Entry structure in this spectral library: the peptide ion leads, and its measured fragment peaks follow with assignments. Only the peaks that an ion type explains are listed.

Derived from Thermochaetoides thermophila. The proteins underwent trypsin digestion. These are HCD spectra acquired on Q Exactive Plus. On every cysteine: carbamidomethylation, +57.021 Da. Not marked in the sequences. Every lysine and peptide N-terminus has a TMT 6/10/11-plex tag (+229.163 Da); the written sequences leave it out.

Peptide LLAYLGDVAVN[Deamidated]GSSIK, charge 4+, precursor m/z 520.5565
[136.075, 28] [immonium Y]
[143.117, 8] [internal LG-CO]
[145.060, 2] [internal GS]
[171.112, 7] [internal LG]
[173.055, 4] [internal GD]
[187.107, 3] [internal DV-CO]
[215.102, 5] [internal DV]
[230.169, 5] [intact tag]
[242.076, 3] [internal N[Deamidated]GS-H2O]
[245.183, 3] [y2++]
[260.087, 3] [internal N[Deamidated]GS]
[272.123, 18] [internal GDV]
[286.139, 13] [internal LGD]
[343.160, 18] [internal GDVA]
[343.253, 5] [b1]
[376.274, 88] [y1]
[409.233, 2] [y6-H2O++]
[418.238, 2] [y6++]
[456.337, 14] [b2]
[467.773, 6] [y7++]
[489.358, 26] [y2]
[499.379, 2] [a3]
[527.374, 68] [b3]
[576.390, 20] [y3]
[662.443, 9] [a4]
[663.422, 11] [y4]
[690.437, 100] [b4]
[702.432, 2] [y5-H2O]
[720.444, 9] [y5]
[803.521, 11] [b5]
[817.460, 10] [y6-H2O]
[835.471, 47] [y6]
[860.543, 4] [b6]
[916.530, 3] [y7-H2O]
[934.539, 9] [y7]
[975.569, 44] [b7]
[1005.575, 3] [y8]
[1074.637, 6] [b8]
[1145.676, 8] [b9]
Estimated probability: 99%